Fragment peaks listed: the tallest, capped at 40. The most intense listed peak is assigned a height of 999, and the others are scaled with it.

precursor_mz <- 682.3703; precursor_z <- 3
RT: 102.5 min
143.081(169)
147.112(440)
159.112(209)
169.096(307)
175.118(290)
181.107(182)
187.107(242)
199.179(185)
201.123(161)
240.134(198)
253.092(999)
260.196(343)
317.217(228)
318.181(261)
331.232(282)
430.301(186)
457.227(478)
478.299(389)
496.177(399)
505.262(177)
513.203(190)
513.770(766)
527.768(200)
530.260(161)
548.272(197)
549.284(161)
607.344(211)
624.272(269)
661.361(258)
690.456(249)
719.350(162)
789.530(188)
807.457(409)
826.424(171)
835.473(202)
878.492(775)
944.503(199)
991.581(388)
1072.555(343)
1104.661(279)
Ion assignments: y1 (147.11) | internal TV (201.12) | b2 (253.09) | y2 (260.20) | internal LGF (318.18) | y3 (331.23) | y4 (478.30) | b5 (496.18) | b10²⁺ (527.77) | y5 (607.34) | b6 (624.27) | b7-H2O (719.35) | y7 (807.46) | y8 (878.49) | y9 (991.58) | y10 (1104.66)
Proposed sequence: HDAGDKLGFLIATVEFALK
ID confidence: almost certain
Alternative assignments: none close
Modifications: none
Precursor mass error: -5.0 ppm
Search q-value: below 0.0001
From protein: UTP--glucose-1-phosphate uridylyltransferase (galU, A0A0K2GG59)
Taxon: Nitrospira moscoviensis
Observed mass: 2044.089 Da
Order not shown by the fragments: H1-D2, A3-D5, L7-F9, T13-V14

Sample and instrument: Sample from Nitrospira moscoviensis. Recorded for this sample: run type: fraction series; strain: M-1; genome: NZ_CP011801.1; material: cells; medium: NOB mineral salts medium with nitrite; setting: membrane bioreactor, steady state; extract: soluble protein fraction, high pH reversed-phase fractionated; fraction: high pH fraction 8. Peptides were produced with trypsin as the protease. Mass spectrometer used: Q Exactive.